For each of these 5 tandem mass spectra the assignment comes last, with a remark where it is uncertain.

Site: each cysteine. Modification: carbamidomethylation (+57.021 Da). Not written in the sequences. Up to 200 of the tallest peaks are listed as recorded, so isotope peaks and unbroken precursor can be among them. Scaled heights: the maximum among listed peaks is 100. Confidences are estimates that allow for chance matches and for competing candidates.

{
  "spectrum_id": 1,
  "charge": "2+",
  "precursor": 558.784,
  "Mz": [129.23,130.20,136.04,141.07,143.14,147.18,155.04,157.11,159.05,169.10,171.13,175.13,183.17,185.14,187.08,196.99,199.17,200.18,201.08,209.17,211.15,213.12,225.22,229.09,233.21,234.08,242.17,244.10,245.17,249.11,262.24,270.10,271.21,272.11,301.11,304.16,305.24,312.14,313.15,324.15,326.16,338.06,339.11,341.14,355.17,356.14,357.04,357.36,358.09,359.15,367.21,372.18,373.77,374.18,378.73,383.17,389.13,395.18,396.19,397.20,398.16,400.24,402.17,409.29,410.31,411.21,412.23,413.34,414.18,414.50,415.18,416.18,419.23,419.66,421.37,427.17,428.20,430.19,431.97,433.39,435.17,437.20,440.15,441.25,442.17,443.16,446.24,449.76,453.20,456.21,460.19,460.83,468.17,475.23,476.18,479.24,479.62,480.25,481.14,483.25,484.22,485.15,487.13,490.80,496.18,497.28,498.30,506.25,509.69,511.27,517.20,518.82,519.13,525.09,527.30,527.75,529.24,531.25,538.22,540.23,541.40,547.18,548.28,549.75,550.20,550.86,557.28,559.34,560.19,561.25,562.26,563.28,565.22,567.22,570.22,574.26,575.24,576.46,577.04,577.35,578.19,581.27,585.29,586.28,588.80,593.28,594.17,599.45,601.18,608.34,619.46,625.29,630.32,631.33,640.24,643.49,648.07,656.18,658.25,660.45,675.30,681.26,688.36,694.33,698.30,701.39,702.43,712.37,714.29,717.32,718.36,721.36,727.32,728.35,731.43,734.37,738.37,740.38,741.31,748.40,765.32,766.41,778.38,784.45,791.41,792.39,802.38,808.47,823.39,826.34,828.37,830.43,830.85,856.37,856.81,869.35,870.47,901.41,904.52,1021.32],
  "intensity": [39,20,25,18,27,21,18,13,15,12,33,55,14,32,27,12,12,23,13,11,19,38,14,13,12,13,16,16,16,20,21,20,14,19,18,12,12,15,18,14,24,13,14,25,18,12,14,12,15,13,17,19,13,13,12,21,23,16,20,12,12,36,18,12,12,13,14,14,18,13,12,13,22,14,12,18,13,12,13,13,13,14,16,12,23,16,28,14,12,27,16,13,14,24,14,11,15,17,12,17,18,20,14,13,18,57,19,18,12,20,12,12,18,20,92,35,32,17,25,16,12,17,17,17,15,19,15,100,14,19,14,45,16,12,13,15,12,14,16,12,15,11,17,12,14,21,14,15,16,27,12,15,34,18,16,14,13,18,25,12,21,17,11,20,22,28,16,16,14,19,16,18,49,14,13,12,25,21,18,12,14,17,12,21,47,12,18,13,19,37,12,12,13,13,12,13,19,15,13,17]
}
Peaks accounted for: [(791.41, "y7"), (129.23, "y1-H2O"), (213.12, "b2"), (185.14, "a2"), (326.16, "b3"), (784.45, "b7"), (593.28, "y5"), (147.18, "y1"), (262.24, "y2"), (694.33, "y6"), (480.25, "y4"), (904.52, "y8"), (792.39, "y7 M+1")]
Proposed sequence: DPLPTIM[+15.9949]ADK (highly likely, 90%)

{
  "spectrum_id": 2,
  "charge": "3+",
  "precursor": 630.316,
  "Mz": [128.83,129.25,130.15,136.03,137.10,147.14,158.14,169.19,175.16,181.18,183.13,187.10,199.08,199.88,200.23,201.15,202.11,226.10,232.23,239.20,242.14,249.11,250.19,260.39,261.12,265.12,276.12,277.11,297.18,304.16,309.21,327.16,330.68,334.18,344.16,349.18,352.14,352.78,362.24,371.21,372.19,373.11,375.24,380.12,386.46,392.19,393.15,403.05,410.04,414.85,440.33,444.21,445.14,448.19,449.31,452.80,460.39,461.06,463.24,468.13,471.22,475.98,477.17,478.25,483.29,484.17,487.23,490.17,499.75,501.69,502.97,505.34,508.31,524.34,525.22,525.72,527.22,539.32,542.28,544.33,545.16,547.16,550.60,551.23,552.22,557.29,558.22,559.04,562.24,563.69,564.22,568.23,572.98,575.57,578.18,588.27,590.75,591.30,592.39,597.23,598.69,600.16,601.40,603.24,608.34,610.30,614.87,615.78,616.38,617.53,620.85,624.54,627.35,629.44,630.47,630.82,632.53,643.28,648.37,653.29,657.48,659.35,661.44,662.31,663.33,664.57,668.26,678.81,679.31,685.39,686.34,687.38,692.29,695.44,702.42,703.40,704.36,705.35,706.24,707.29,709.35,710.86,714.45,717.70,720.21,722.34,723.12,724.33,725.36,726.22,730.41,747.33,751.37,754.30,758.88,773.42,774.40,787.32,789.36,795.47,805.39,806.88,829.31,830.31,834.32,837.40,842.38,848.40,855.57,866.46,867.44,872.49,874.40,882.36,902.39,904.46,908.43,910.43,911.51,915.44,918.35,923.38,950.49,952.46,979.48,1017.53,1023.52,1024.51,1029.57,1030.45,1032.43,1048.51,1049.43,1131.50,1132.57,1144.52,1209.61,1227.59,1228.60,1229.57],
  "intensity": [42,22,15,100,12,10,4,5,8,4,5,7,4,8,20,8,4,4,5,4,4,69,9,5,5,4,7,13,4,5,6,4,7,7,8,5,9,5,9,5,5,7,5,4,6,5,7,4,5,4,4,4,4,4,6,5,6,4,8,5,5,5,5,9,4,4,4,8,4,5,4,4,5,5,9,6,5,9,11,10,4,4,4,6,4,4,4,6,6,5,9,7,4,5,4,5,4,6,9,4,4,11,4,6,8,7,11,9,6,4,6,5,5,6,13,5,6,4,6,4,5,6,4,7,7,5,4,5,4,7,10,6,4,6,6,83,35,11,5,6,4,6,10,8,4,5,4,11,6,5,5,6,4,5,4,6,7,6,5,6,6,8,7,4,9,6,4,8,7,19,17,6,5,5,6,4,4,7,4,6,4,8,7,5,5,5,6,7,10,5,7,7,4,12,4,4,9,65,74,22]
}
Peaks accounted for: [(136.03, "Y immonium"), (703.40, "y6"), (249.11, "a2"), (1227.59, "y10"), (704.36, "y6 M+1"), (866.46, "y7"), (277.11, "b2"), (1029.57, "y8"), (147.14, "y1"), (686.34, "y6-NH3"), (352.14, "y6^2"), (478.25, "y4"), (1209.61, "y10-H2O"), (806.88, "y14^2"), (463.24, "b4"), (334.18, "b3"), (1023.52, "b9"), (1030.45, "y8 M+1")]
Proposed sequence: YLGEAKPTYYPQTTEK (almost certain, 99%)

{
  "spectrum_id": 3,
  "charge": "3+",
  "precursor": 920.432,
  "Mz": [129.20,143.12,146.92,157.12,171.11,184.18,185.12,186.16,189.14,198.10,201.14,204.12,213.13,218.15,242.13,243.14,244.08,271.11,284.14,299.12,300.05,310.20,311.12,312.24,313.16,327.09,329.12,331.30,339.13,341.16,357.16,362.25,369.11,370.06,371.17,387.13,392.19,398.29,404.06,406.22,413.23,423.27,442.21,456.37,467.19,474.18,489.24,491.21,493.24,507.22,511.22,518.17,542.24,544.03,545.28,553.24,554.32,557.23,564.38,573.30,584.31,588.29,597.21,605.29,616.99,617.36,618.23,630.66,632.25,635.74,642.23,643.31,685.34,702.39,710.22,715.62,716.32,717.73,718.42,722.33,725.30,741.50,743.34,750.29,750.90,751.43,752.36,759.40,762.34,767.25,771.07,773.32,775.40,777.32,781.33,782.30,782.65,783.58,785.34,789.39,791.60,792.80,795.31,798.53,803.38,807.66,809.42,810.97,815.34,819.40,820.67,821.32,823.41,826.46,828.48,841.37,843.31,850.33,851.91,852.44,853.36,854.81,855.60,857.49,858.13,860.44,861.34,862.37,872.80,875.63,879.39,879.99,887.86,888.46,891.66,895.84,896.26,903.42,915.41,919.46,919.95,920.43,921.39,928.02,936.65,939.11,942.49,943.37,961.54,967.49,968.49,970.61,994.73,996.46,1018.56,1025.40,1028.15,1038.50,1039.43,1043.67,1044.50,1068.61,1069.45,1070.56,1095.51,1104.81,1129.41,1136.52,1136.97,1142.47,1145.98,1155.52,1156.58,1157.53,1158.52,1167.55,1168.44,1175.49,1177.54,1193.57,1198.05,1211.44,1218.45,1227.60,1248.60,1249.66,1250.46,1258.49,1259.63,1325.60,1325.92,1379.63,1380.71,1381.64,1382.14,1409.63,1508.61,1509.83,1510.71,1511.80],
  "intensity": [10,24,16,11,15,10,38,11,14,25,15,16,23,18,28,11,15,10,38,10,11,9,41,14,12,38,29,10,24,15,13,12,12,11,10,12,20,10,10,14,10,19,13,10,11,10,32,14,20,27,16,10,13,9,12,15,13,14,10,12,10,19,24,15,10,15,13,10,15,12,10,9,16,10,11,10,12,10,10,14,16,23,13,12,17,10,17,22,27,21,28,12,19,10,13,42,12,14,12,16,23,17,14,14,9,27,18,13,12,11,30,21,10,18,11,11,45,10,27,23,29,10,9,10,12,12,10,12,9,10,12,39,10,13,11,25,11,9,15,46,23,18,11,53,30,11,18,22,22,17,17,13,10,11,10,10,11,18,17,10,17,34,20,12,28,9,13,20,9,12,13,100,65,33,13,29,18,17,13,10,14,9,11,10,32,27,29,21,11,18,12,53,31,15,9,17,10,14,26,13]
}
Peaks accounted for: [(782.30, "y7"), (489.24, "y5-H2O"), (936.65, "y16^2"), (853.36, "y8"), (762.34, "y13^2"), (507.22, "y5"), (1258.49, "y11 or y22^2"), (392.19, "y4"), (1044.50, "y18^2"), (204.12, "y2"), (244.08, "b3"), (357.16, "b4"), (1129.41, "y10"), (888.46, "b9"), (773.32, "b8"), (819.40, "y14^2")]
Proposed sequence: EGGLITTTDAYNQHEYIAFQDTSGK (almost certain, 99%)

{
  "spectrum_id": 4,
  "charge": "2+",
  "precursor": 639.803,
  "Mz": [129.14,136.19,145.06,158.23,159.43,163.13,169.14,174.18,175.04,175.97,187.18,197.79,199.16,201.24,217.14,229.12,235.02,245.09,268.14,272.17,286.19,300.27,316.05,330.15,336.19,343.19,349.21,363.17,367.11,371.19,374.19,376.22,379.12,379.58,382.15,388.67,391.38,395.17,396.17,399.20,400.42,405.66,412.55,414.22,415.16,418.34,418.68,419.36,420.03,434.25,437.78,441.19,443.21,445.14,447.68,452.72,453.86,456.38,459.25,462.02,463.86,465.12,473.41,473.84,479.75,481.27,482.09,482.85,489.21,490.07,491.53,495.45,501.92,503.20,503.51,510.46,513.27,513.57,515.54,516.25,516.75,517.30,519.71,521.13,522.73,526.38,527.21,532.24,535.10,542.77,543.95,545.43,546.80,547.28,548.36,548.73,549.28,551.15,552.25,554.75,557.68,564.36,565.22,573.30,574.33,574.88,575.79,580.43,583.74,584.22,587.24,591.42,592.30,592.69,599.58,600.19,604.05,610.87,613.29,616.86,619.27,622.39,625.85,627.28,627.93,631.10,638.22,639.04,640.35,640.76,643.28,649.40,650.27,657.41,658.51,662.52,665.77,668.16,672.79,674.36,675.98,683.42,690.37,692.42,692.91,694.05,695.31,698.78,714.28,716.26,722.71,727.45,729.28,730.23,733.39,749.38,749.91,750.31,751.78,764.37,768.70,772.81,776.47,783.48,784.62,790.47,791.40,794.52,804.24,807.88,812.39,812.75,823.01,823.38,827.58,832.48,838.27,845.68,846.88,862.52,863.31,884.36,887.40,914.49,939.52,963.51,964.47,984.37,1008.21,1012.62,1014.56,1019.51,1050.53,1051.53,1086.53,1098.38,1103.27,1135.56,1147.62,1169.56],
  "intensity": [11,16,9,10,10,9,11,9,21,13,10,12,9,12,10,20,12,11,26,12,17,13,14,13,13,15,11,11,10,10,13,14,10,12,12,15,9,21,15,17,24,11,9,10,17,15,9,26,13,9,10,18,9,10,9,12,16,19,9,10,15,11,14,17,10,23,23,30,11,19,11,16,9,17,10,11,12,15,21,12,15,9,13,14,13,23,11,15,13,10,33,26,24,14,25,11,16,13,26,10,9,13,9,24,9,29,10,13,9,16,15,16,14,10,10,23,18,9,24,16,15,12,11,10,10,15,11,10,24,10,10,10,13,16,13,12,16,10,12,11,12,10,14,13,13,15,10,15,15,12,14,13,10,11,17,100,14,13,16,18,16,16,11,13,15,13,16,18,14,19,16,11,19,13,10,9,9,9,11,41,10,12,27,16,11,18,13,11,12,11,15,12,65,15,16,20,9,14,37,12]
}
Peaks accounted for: [(749.38, "y7"), (1050.53, "y10"), (862.52, "y8"), (1147.62, "y11"), (229.12, "b2"), (963.51, "y9"), (399.20, "b4-H2O"), (1086.53, "b11-H2O"), (587.24, "b6"), (1051.53, "y10 M+1"), (692.42, "y6"), (964.47, "y9 M+1"), (716.26, "b7")]
Proposed sequence: MPSTIGEDSVSR (almost certain, 99%)

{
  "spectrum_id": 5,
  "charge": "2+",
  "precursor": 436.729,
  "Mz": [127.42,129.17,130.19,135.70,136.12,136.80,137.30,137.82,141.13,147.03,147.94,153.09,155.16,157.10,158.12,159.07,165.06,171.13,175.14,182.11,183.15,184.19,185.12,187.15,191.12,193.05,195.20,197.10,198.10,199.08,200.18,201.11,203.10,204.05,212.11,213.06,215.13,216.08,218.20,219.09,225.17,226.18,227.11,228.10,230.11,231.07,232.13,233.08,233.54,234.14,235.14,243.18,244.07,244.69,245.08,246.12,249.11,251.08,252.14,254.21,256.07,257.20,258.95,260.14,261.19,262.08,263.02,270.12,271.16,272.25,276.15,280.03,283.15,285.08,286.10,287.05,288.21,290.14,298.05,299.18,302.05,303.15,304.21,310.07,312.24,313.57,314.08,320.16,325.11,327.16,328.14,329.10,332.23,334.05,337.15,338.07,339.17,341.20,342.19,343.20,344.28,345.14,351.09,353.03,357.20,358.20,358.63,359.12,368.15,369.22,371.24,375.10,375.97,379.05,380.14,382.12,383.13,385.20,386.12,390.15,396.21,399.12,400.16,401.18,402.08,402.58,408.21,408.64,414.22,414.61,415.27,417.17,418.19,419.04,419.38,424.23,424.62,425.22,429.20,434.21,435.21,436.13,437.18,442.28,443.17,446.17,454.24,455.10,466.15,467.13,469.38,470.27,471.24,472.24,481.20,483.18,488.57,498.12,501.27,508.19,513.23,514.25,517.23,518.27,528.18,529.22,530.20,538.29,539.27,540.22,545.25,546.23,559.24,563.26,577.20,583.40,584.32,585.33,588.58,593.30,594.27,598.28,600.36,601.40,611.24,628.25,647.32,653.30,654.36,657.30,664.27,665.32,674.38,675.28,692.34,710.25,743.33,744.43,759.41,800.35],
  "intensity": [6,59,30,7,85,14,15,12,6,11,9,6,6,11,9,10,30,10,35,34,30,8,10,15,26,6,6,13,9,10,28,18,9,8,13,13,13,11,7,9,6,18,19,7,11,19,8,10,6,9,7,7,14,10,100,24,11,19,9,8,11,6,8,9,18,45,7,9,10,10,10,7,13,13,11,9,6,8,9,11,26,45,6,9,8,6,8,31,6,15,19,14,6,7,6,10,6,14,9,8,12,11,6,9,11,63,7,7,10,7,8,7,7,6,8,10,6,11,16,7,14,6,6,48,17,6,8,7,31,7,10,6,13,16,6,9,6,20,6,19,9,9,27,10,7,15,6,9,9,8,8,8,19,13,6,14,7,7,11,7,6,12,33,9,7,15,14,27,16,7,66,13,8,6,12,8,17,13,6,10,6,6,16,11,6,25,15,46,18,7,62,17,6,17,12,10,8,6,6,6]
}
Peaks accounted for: [(245.08, "y2"), (414.22, "b3"), (200.18, "a2"), (628.25, "b5"), (529.22, "b4"), (396.21, "b3-H2O"), (344.28, "y3"), (159.07, "W immonium")]
Proposed sequence: KVWDVPE (more likely than not, 80%)

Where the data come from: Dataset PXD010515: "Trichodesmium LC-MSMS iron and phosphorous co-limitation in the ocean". Organism: Trichodesmium erythraeum IMS101. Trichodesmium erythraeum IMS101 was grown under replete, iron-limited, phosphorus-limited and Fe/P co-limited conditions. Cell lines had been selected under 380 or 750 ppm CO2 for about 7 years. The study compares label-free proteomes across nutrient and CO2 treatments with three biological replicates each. Experimental condition: strain: IMS101. The proteins were cleaved with trypsin. Measurements were performed with Orbitrap Fusion as the instrument. Fragments were measured at unit resolution, so match them within 0.5 m/z.